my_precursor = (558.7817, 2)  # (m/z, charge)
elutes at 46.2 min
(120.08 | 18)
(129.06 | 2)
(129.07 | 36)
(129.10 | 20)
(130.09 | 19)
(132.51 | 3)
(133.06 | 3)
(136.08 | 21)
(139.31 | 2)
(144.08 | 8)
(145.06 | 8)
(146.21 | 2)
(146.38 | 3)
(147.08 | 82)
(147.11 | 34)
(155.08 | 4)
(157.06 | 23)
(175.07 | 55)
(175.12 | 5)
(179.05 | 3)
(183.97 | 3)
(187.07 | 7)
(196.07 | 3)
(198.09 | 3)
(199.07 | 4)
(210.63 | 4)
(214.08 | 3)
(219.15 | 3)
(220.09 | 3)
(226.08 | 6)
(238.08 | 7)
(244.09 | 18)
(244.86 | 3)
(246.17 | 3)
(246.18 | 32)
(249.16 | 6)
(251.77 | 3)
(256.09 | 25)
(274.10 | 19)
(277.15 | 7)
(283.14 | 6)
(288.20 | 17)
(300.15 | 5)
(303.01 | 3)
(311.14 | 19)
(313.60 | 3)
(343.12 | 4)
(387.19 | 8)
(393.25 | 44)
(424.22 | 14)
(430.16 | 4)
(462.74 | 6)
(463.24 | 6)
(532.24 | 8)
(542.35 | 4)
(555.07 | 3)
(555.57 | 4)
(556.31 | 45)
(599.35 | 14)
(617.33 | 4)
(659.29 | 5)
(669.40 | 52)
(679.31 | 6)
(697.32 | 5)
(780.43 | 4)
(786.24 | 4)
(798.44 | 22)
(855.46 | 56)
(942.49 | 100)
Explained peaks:
y(1) +K 147.11
y(2) +V 246.18
y(3) +F 393.25
y(4) +Y 556.31
y(5) +L 669.40
y(6) +E 798.44
y(7) +G 855.46
y(8) +S 942.49
b(2) +SS 175.07
y(1)-H2O 129.10
y(1)-NH3 130.09
y(6)-H2O 780.43
y(8)-H2O++ 462.74
b(2)-H2O 157.06
b(3)-H2O 244.09
b(5)-H2O 430.16
a(2) 147.08
int(SG) 145.06
int(GE) 187.07
int(LY-CO) 249.16
int(SGE-H2O) 256.09
int(SGE) 274.10
int(LY) 277.15
int(YF-CO) 283.14
int(GEL) 300.15
int(YF) 311.14
int(SGEL) 387.19
int(LYF) 424.22
Imm-F 120.08
Imm-Y 136.08
y(8)-H2O++ iso1 463.24
Ranked matches:
#1 SSSGELYFVK (99%)
PTMs: none | Elemental formula: C51H77N11O17 | Precursor mass error: -0.9 ppm | Intensity explained: 79% | Protein match: CrtU (crtU, G3G009) | Organism: Candidatus Thiodictyon | Measured neutral mass: 1115.549 Da

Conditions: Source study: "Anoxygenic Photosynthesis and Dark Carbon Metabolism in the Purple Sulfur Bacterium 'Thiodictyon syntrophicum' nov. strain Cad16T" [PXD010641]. This one is from Candidatus Thiodictyon syntrophicum str. Cad16. Recorded for this sample: strain: Cad16T; genome: GCA_002813775.1; material: cells from in situ dialysis bag culture; medium: autotrophic Pfennig's medium II; setting: Lake Cadagno chemocline, in situ. Digestion enzyme: trypsin. The measurements used Q Exactive as the mass spectrometer and HCD for fragmentation.